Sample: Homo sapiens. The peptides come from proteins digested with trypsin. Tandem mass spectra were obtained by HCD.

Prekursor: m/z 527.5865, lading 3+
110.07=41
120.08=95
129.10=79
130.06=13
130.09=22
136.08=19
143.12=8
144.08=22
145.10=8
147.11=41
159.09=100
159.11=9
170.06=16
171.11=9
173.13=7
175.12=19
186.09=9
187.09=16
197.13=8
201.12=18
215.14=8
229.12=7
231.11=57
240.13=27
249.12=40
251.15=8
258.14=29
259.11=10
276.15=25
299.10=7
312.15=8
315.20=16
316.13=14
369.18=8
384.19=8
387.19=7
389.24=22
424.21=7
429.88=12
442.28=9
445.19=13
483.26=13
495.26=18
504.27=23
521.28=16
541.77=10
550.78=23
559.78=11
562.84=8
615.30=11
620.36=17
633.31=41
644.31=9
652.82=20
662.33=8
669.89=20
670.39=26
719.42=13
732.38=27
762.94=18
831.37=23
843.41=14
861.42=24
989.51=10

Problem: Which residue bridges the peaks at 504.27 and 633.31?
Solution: A gap of 129.04 fits glutamate (E), residue mass 129.04.

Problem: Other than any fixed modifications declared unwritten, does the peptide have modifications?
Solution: No, nothing to report.

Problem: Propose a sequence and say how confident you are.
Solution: EFWEKEVEDIEK
Est. probability: 99%
Close rivals: none close

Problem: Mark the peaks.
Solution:
immonium W	159.09
immonium F	120.08
y1-H2O	129.10
y1	147.11
y5	633.31
a2	249.12
y2-H2O	258.14
y6	732.38
y2	276.15
y7	861.42
y4	504.27
b6-H2O	831.37
y9-H2O++	550.78
y1-NH3	130.09
y3	389.24
y10++	652.82
int EV-CO	201.12
y8++	495.26
y7-H2O	843.41
int WE	316.13
b3-H2O	445.19
y5-H2O	615.30
y9++	559.78
b2-H2O	259.11
y8	989.51
y10-NH3++	644.31
int EKE-H2O	369.18
int EV	229.12
int EKE	387.19

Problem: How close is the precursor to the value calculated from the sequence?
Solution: Referenced to the computed m/z of 527.5875, the error is -1.9 ppm.

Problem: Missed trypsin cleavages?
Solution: It contains 1, located after K5.

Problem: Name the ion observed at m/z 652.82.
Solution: The identity of the m/z 652.82 peak is y10++: the last 10 residues (WEKEVEDIEK), charge 2+.

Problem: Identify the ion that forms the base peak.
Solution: The peak at m/z 159.09 comes from immonium W, that is, the immonium ion of tryptophan.